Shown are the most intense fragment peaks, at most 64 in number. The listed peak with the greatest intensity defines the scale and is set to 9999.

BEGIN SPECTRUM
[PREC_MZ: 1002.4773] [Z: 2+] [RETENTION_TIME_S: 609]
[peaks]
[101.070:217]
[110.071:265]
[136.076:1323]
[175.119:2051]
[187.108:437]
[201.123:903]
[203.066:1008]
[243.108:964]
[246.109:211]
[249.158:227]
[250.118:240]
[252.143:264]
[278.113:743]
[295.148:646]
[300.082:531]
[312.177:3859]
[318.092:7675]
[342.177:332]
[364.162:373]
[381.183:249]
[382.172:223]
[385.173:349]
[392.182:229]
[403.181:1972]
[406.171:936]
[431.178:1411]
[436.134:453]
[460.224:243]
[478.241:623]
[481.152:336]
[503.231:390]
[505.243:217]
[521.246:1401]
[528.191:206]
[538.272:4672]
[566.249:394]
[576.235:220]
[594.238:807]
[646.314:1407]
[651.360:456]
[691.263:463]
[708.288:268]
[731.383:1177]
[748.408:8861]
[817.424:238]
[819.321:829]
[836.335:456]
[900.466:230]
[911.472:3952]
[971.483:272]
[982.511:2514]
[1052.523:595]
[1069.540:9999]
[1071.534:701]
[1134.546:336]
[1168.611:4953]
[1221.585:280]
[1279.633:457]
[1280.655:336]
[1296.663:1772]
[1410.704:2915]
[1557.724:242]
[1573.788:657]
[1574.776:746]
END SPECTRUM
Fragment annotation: 101.070 [Q immonium], 110.071 [H immonium], 136.076 [Y immonium], 175.119 [y1], 187.108 [int VS], 203.066 [b2], 243.108 [int NQ], 250.118 [int YN-CO], 278.113 [int YN], 295.148 [y2-NH3], 300.082 [b3-H2O], 312.177 [y2], 318.092 [b3], 342.177 [int NQV], 364.162 [int PEH], 392.182 [int DIY], 403.181 [a4], 406.171 [int YNQ], 431.178 [b4], 505.243 [int YNQV], 521.246 [y4-NH3], 538.272 [y4], 576.235 [b5-H2O], 594.238 [b5], 651.360 [y5], 691.263 [b6-NH3], 708.288 [b6], 731.383 [y6-NH3], 748.408 [y6], 819.321 [b7-NH3], 836.335 [b7], 911.472 [y7], 982.511 [y8], 1052.523 [y9-NH3], 1069.540 [y9], 1168.611 [y10], 1279.633 [y11-NH3], 1296.663 [y11], 1410.704 [y12], 1573.788 [y13]
Sequences that fit:
#1 SDDIYNQVSAYPLPEHR, probability 99%
Modifications: none; Elemental formula: C88H130N24O30; Monoisotopic mass: 2002.9385 Da; Precursor mass error: +0.8 ppm; Bond coverage: 14 of 16; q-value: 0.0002; Order taken from the database: S1-D2, P14-E15

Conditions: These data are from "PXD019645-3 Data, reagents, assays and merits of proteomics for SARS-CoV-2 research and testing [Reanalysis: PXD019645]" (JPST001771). The sample: material: cells. Proteins were digested with trypsin. The experiment used Orbitrap Fusion Lumos as its mass spectrometer.